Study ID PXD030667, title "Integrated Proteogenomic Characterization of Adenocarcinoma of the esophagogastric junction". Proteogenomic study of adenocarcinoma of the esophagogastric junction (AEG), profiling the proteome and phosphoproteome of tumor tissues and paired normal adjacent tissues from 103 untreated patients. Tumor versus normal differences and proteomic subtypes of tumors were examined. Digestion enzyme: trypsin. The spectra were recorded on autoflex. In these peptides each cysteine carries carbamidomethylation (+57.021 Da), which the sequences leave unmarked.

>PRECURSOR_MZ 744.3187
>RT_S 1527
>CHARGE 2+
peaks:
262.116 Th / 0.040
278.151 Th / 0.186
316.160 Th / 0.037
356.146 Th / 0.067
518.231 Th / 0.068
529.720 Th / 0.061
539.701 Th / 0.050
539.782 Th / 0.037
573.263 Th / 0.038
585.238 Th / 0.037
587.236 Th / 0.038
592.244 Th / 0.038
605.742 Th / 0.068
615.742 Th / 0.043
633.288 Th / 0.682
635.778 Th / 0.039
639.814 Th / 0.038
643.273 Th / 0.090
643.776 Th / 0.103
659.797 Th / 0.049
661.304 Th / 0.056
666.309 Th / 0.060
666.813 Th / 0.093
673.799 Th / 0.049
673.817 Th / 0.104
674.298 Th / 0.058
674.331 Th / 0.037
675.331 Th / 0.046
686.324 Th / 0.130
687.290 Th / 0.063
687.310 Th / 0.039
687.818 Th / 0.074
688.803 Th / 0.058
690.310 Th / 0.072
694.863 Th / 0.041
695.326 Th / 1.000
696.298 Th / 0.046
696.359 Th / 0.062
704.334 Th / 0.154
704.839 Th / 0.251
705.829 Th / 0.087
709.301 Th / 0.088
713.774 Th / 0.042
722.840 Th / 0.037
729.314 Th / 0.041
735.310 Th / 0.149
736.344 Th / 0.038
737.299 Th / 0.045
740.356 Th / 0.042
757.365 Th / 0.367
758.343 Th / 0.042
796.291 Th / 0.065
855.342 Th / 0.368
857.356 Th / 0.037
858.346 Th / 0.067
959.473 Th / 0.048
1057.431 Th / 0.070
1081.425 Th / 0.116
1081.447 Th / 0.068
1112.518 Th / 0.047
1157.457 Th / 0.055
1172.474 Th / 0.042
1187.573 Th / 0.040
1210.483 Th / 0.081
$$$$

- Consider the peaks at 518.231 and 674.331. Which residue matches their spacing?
  Between the peaks lies a gap of 156.100, matching arginine (R), for which the residue mass is 156.101.

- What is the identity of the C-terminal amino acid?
  K, that is, lysine.

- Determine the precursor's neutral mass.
  1486.623 Da, obtained as 2 × (m/z − 1.00728).

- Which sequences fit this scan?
  AMIDSRT[Phospho]PEEMK 85%; alternatively AMIDS[Phospho]RTPEEMK 10%
The fragments leave the site open.

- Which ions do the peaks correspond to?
  y2 = 278.151 | int(PEE) = 356.146 | b5 = 518.231 | b10^2 = 605.742 | y5 = 633.288 | y10^2 = 643.273 | y10^2 isotope = 643.776 | y11-98^2 = 659.797 | b6 = 674.331 | prec-98^2 = 695.326 | prec-18^2 = 735.310 | b7-98 = 757.365 | y6-18 = 796.291 | b7 = 855.342 | y8-98 = 959.473 | y8 = 1057.431 | b9 = 1081.447 | b10-98 = 1112.518 | y9 = 1172.474 | y10-98 = 1187.573 | b10 = 1210.483

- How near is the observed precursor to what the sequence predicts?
  The theoretical m/z is 744.3171, which gives an error of +2.1 ppm.

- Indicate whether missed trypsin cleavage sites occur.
  The number of missed sites is 1: after R6.

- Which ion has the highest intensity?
  The identity of the m/z 695.326 peak is prec-98^2: the whole peptide after loss of phosphoric acid.